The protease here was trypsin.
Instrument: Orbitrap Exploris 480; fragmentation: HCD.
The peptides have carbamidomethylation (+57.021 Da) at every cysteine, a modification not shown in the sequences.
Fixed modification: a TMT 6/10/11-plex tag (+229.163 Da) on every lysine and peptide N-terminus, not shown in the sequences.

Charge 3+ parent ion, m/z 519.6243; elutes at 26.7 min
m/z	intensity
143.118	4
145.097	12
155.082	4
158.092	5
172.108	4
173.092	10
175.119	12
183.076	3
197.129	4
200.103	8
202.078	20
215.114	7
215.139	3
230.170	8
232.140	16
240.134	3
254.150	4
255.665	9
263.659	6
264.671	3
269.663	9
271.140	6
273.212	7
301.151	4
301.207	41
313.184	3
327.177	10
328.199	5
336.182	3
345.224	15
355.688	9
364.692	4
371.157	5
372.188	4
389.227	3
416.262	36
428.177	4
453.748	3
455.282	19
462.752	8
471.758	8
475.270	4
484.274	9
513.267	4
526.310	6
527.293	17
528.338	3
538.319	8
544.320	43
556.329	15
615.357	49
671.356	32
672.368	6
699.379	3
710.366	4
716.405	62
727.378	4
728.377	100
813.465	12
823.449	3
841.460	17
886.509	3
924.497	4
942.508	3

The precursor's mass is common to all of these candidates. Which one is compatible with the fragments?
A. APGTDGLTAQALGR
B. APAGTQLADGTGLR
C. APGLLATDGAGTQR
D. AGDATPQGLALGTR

APGTDGLTAQALGR, labeled A. Series b and y, matched ions: 15 for A, 4 for B, 3 for C and 2 for D.

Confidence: high
Explained peaks: 175.119 is y1+; 232.140 is y2+; 345.224 is y3+; 416.262 is y4+; 544.320 is y5+; 615.357 is y6+; 716.405 is y7+; 886.509 is y9+; 301.207 is b1+; 455.282 is b3+; 556.329 is b4+; 671.356 is b5+; 728.377 is b6+; 841.460 is b7+; 942.508 is b8+; 158.092 is y1-NH3+; 215.114 is y2-NH3+; 328.199 is y3-NH3+; 527.293 is y5-NH3+; 699.379 is y7-NH3+; 538.319 is b4-H2O+; 710.366 is b6-H2O+; 823.449 is b7-H2O+; 924.497 is b8-H2O+; 273.212 is a1+; 528.338 is a4+; 813.465 is a7+; 145.097 is int(TA-CO); 155.082 is int(PG); 172.108 is int(AQ-CO); 173.092 is int(TA); 197.129 is int(LT-H2O); 200.103 is int(AQ); 215.139 is int(LT); 271.140 is int(AQA); 301.151 is int(TAQ); 313.184 is int(QAL); 371.157 is int(PGTD); 372.188 is int(TAQA); 428.177 is int(PGTDG); 230.170 is intact tag